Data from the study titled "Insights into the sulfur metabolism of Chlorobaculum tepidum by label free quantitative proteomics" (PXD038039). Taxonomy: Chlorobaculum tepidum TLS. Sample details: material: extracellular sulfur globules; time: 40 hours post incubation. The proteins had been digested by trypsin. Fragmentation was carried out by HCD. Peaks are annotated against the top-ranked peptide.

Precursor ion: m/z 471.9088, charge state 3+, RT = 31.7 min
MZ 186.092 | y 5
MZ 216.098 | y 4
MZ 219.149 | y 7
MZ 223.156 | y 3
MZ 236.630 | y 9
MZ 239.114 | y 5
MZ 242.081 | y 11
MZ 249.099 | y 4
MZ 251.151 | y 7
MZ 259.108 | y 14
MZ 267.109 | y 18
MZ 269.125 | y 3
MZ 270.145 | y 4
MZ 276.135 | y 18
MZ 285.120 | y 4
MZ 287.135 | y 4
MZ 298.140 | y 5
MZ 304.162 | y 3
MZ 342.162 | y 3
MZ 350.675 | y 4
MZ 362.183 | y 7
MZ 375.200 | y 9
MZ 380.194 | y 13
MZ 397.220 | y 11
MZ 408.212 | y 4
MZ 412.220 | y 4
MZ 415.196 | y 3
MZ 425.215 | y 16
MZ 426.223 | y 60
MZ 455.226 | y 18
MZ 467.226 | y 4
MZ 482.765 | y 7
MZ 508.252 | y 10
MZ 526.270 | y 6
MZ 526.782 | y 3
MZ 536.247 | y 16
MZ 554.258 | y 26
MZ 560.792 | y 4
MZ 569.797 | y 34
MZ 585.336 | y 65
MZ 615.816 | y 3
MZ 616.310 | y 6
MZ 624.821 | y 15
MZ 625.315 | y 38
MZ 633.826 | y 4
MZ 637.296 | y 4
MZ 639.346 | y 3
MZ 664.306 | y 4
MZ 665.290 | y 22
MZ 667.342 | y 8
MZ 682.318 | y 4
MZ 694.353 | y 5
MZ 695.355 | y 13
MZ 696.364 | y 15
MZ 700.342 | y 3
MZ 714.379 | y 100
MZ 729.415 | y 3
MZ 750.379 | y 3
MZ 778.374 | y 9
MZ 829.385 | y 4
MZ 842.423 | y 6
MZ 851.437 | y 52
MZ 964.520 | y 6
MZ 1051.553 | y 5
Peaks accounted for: 304.16 = y2 +ER, 375.20 = y3 +A, 236.63 = y4^2 +P, 585.34 = y5 +I, 714.38 = y6 +E, 851.44 = y7 +H, 426.22 = y7^2, 964.52 = y8 +L, 482.77 = y8^2, 1051.55 = y9 +S, 569.80 = y10^2 +S, 633.83 = y11^2 +Q, 276.14 = b2 +FQ, 700.34 = b6, 350.68 = b6^2, 829.39 = b7 +E, 415.20 = b7^2, 287.14 = y2-NH3, 455.23 = y4-NH3, 696.36 = y6-H2O, 560.79 = y10-H2O^2, 624.82 = y11-H2O^2, 625.32 = y11-NH3^2, 259.11 = b2-NH3, 342.16 = b6-NH3^2, 216.10 = internal-QS, 223.16 = internal-LH-CO, 239.11 = internal-HE-CO, 249.10 = internal-HE-H2O, 251.15 = internal-LH, 267.11 = internal-HE, 298.14 = internal-PAE, 362.18 = internal-LHE-H2O, 380.19 = internal-LHE, 425.22 = internal-SSLH, 467.23 = internal-SLHE
Peptide matches:
  FQSSLHEIPAER - 99%
Mods: none; Chemical formula: C62H96N18O20; Calculated mass: 1412.7048 Da; Intensity explained: 74%; From protein: Rhodanese domain-containing protein (CT0514, Q8KF18); Protein's organism: Chlorobaculum tepidum; Neutral mass: 1412.705 Da; Stretches of unproven order: E11-R12